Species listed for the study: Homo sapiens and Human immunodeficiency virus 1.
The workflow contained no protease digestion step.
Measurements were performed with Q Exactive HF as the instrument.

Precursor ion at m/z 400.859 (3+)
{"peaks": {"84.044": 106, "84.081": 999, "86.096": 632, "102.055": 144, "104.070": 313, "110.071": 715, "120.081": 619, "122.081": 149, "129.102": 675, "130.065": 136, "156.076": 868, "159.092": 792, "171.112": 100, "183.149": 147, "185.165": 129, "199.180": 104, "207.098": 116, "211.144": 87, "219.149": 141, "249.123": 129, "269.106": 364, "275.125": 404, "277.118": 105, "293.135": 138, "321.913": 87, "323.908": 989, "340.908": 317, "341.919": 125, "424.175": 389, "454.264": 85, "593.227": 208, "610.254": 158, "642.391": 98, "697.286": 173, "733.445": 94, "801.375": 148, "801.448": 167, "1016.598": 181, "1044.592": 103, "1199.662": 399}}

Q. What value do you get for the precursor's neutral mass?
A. Using (m/z − 1.00728) × 3, the mass is 1199.555 Da.

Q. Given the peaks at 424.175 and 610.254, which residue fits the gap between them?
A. The spacing comes out at 186.079. That corresponds to tryptophan (W), residue mass 186.079.

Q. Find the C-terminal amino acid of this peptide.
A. Residue: histidine (H).

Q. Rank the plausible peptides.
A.
1) KVFESWMHH, probability 99%

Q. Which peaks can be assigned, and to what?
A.
  84.044 imm E-H2O
  84.081 imm K-NH3
  102.055 imm E
  110.071 imm H
  120.081 imm F
  156.076 y1
  159.092 imm W
  211.144 b2-NH3
  275.125 y2-H2O
  293.135 y2
  424.175 y3
  610.254 y4
  697.286 y5